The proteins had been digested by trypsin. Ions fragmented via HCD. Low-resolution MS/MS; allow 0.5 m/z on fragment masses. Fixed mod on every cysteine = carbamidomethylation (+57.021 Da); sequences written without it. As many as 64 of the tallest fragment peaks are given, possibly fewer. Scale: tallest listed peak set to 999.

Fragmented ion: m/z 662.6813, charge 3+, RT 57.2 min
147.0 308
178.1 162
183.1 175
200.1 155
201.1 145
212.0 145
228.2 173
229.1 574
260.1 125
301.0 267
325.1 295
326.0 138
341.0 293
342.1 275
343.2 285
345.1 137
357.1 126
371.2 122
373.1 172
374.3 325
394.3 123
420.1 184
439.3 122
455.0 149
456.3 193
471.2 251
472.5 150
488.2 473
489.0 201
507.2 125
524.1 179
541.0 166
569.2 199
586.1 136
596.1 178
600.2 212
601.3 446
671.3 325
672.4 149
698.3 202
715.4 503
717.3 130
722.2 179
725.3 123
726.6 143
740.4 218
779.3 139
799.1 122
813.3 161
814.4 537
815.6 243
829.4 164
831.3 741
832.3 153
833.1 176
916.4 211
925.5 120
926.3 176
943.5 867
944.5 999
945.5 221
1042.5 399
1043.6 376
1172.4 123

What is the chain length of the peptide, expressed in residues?
Its length is 17 residues.

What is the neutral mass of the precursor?
The value is 1985.022 Da, the product of (m/z − 1.00728) and 3.

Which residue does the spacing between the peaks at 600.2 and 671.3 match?
A gap of 71.1 fits alanine (A), residue mass 71.0.

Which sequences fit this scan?
IKENDACLVEVNLNNIK (99%)

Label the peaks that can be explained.
  147.0 y1+
  260.1 y2+
  343.2 a3+
  371.2 b3+
  374.3 y3+
  471.2 y4-NH3+
  472.5 y8++ or b8++
  488.2 y4+
  489.0 y4+ M+1
  600.2 b5+
  601.3 y5+
  671.3 b6+
  672.4 b6+ M+1
  698.3 y6-NH3+
  715.4 y6+
  813.3 b7-H2O+
  814.4 y7+
  815.6 y7+ M+1
  831.3 b7+
  832.3 b7+ M+1
  925.5 y8-H2O+
  943.5 y8+
  944.5 b8+
  945.5 b8+ M+1
  1042.5 y9+
  1172.4 b10+

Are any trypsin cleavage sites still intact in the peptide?
Count: 1. Location: after K2.